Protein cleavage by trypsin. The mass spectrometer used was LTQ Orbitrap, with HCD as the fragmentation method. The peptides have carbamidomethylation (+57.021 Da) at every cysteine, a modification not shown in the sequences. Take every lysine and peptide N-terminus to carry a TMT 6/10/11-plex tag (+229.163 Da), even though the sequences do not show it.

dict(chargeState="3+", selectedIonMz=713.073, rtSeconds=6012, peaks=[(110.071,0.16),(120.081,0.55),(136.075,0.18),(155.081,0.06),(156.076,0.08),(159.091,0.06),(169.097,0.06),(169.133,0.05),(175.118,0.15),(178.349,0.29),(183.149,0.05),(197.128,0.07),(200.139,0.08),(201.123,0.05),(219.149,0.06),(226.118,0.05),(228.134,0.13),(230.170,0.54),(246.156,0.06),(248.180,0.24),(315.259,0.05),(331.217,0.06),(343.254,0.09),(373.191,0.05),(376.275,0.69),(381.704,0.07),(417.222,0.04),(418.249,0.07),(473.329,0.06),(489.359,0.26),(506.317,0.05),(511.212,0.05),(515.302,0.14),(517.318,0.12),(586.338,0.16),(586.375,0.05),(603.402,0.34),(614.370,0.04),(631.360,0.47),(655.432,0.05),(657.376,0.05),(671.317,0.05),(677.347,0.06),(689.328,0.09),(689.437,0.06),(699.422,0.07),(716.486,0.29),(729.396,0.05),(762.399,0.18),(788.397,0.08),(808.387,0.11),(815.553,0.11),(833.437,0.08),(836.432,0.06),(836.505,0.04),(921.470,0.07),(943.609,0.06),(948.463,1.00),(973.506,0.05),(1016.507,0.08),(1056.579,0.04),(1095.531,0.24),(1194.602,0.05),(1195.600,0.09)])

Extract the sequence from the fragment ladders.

The precursor appears at m/z 713.073 with charge 3+; its neutral mass is 2136.197 Da.

In the y series, reading runs from the C-terminus and begins at water plus a proton (19.018):
y1 376.275: +357.257 = K(+229.16)
y2 489.359: +113.084 = L/I
y3 603.402: +114.043 = N
y4 716.486: +113.084 = L/I
y5 815.553: +99.067 = V
y6 943.609: +128.056 = Q
The gap from the last y ion to the whole peptide (MH+) is 1193.60, which corresponds to residues left unassigned

b series, N-terminal end first, starting from the mass of a proton (1.007):
b1 331.217: +330.210 = T with the terminal +229.16
b2 418.249: +87.032 = S
b3 517.318: +99.069 = V
b4 631.360: +114.042 = N
b5 762.399: +131.039 = M
b6 833.437: +71.038 = A
b7 948.463: +115.026 = D
b8 1095.531: +147.068 = F
b9 1194.602: +99.071 = V

Peptide matched to the spectrum: TSVNMADFVQVLNIK, computed mass 2136.202 Da. The steps do not tell L from I, so the letters chosen there are not shown by the ladders.

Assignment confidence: 99%
Fragment matches: 120.08 = immonium F; 200.14 = internal-VQ-28; 228.13 = internal-VQ; 230.17 = whole tag; 331.22 = b1; 376.28 = y1; 418.25 = b2; 489.36 = y2; 517.32 = b3; 586.38 = y3-17; 603.40 = y3; 631.36 = b4; 716.49 = y4; 762.40 = b5; 815.55 = y5; 833.44 = b6; 943.61 = y6; 948.46 = b7; 1095.53 = b8; 1194.60 = b9